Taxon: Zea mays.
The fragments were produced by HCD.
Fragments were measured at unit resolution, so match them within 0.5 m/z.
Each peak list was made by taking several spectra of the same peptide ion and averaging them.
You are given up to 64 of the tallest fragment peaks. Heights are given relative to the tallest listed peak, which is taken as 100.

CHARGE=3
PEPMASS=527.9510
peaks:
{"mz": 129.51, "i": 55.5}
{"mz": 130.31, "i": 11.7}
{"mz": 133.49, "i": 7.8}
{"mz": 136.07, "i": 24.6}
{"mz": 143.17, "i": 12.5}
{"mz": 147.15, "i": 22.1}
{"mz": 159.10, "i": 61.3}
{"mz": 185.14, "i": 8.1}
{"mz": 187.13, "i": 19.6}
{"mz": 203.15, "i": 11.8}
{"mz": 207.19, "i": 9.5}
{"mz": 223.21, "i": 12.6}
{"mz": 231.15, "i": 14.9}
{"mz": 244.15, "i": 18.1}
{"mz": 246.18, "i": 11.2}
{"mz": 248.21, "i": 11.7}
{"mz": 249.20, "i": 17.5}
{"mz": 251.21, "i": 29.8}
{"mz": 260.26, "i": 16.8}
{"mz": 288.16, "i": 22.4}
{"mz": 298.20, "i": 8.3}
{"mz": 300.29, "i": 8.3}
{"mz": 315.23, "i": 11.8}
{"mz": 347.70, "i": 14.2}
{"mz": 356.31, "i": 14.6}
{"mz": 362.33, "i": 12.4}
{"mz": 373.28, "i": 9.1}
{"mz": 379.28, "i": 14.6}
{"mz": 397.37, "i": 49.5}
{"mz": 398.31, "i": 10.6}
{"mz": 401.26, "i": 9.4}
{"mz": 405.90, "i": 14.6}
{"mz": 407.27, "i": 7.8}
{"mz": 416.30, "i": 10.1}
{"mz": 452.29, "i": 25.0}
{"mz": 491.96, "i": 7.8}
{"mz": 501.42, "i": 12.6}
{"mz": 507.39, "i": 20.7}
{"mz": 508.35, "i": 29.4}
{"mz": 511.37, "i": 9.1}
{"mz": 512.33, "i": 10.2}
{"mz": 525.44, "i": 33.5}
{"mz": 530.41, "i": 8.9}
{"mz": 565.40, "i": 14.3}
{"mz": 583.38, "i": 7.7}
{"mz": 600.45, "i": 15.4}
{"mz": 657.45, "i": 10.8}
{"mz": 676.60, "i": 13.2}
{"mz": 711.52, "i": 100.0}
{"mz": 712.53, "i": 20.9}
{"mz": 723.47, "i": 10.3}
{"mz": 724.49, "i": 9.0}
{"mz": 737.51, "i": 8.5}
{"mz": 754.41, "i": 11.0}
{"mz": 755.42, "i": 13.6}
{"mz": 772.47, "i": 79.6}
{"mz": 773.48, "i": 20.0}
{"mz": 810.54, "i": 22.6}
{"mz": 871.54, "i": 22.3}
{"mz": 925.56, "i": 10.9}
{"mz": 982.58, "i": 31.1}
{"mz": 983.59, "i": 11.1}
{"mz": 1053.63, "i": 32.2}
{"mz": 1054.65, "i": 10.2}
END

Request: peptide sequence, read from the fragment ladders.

The 3+ precursor at m/z 527.9510 corresponds to a neutral mass of 1580.831 Da.

Reading the y ions from the C-terminus, with water plus a proton (19.018) as the start:
y1 147.15: +128.13 = K/Q
y2 260.26: +113.11 = L/I
y3 397.37: +137.11 = H
y4 525.44: +128.07 = K/Q
y5 711.52: +186.08 = W
y6 810.54: +99.02 = V
y7 925.56: +115.02 = D
y8 982.58: +57.02 = G
y9 1053.63: +71.05 = A
From the last y ion to the whole peptide (MH+): 528.21 = unidentified residues

b ladder as read from the N-terminus, with a proton (1.007) as the base:
b? 416.30: +415.29 = unidentified residues
b? 600.45: +184.15 = perhaps A + L/I, or P + S (order unknown)
b? 657.45: +57.00 = G
b? 772.47: +115.02 = D
b? 871.54: +99.07 = V

Between the cleavages of b 416.30 and y 1053.63, by the precursor mass: 112.92 = L/I

Partial sequence: (415.29 Da)LAGDVW(K/Q)HL(K/Q). L is written for L/I.

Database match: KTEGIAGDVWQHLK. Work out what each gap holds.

415.29: KTEG, 415.207 by calculation
The peptide's calculated mass is 1580.831 Da.

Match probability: 0.99
Peak labels:
y5 711.52
b8 772.47
immonium W 159.10
y3 397.37
y4 525.44
y9 1053.63
y8 982.58
y4-NH3 508.35
y6 810.54
b9 871.54
y1 147.15
y5 M+1 712.53
y4-H2O 507.39
b8 M+1 773.48
y2 260.26
b6 600.45
y6^2 405.90
y5^2 356.31
y3-H2O 379.28
a5 501.42
y8 M+1 983.59
b8-H2O 754.41
y7 925.56
b7 657.45
y9 M+1 1054.65
b5-NH3 512.33
b4 416.30
b5-H2O 511.37
y8^2 491.96
b6-NH3 583.38